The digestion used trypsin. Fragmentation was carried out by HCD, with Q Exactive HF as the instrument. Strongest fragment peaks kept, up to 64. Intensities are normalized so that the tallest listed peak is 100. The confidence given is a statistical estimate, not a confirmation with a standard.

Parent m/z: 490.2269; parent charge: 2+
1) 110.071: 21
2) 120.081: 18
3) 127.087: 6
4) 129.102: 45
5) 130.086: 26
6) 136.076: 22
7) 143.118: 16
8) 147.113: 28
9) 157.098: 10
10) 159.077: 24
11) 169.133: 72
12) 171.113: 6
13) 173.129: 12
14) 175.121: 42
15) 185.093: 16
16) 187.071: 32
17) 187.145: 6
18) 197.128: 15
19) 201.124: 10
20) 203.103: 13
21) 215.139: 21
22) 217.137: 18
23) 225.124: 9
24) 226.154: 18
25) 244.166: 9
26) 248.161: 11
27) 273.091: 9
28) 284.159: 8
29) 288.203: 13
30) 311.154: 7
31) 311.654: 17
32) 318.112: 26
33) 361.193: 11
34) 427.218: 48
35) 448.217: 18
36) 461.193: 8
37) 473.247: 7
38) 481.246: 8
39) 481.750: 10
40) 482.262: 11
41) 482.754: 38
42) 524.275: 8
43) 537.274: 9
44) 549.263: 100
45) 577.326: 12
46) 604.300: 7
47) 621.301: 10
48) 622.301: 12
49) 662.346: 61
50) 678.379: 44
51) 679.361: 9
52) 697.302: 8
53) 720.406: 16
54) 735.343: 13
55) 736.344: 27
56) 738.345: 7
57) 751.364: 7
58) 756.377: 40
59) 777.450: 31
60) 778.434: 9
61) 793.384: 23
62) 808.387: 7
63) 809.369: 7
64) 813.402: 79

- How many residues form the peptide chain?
  The peptide has 9 residues.

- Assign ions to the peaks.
  175.121 (y1 +R); 448.217 (y4 +SAD); 549.263 (y5 +T); 662.346 (y6 +I); 793.384 (y7 +M); 187.071 (b2 +DA); 318.112 (b3 +M); 159.077 (a2)

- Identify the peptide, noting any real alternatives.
  DAMITSADR [probable, 90%]